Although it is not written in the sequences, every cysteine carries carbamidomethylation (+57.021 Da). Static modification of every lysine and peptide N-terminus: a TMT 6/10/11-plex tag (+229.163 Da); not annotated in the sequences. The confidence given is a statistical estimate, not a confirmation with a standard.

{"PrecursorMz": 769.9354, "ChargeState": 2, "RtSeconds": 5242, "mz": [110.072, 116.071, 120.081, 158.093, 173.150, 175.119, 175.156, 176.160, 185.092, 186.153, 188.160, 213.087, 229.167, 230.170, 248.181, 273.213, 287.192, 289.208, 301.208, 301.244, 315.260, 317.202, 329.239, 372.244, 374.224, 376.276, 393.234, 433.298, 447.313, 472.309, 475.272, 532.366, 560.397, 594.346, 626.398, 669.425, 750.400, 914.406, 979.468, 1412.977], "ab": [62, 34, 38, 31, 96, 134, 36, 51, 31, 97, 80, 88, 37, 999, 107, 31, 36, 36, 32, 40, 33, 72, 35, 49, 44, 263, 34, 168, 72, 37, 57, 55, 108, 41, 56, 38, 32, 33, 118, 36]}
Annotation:
* 376.276 = y(1)+
* 447.313 = y(2)+
* 560.397 = y(3)+
* 317.202 = b(1)+
* 374.224 = b(2)+
* 475.272 = b(3)+
* 750.400 = b(5)+
* 979.468 = b(7)+
* 289.208 = a(1)+
* 120.081 = F immonium
* 230.170 = tag ion
Proposed peptides:
1) SGTFQNDLAK [0.99]
Mods: only the fixed ones | Formula: C62[13C]8H113N15[15N]2O21 | Mass error: +3.7 ppm | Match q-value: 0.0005 | Neutral mass: 1537.856 Da

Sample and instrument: The sample was sourced from Emiliania huxleyi. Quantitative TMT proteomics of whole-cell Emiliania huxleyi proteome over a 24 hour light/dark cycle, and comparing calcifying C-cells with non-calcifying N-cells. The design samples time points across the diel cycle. Cleavage enzyme: trypsin. The spectra come from Q Exactive HF, and fragmentation was by HCD.